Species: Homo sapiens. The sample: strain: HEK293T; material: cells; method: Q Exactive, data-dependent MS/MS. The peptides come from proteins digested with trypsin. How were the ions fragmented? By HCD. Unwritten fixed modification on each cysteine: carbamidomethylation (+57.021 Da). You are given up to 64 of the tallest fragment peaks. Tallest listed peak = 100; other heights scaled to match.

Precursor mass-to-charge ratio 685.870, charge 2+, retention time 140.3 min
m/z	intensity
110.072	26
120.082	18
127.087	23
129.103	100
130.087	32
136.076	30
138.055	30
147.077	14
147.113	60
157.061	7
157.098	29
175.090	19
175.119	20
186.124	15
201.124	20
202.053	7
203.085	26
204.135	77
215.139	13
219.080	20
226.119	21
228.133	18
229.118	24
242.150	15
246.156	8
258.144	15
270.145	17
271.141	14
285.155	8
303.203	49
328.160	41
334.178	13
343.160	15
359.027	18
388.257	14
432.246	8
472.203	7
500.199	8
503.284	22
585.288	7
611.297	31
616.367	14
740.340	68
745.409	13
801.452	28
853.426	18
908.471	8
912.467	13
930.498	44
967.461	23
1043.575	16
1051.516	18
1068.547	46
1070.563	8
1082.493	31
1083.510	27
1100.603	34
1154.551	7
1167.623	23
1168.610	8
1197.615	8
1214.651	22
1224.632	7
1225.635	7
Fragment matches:
* 147.113 = y1 +K
* 204.135 = y2 +G
* 303.203 = y3 +V
* 432.246 = y4 +E
* 801.452 = y7 +NRV
* 930.498 = y8 +E
* 1043.575 = y9 +L
* 1100.603 = y10 +G
* 1214.651 = y11 +N
* 157.098 = b1 +(carb)-L
* 271.141 = b2 +N
* 328.160 = b3 +G
* 1068.547 = b9
* 1167.623 = b10 +V
* 1224.632 = b11 +G
* 130.087 = y1-NH3
* 186.124 = y2-H2O
* 1197.615 = y11-NH3
* 1051.516 = b9-NH3
* 129.103 = a1
* 201.124 = internal VE-CO
* 229.118 = internal VE
* 285.155 = internal NGL
* 1225.635 = b11 isotope
Suggested sequence: (carb)-LNGLENRVEVGK
Conf.: fairly confident, 90%
Mods: carbamylation on the N-terminus
Molecular formula: C57H99N19O20
Calculated mass: 1369.7314 Da
Bonds covered: 9 of 11
Precursor neutral mass: 1369.725 Da
Order not shown by the fragments: N6-V8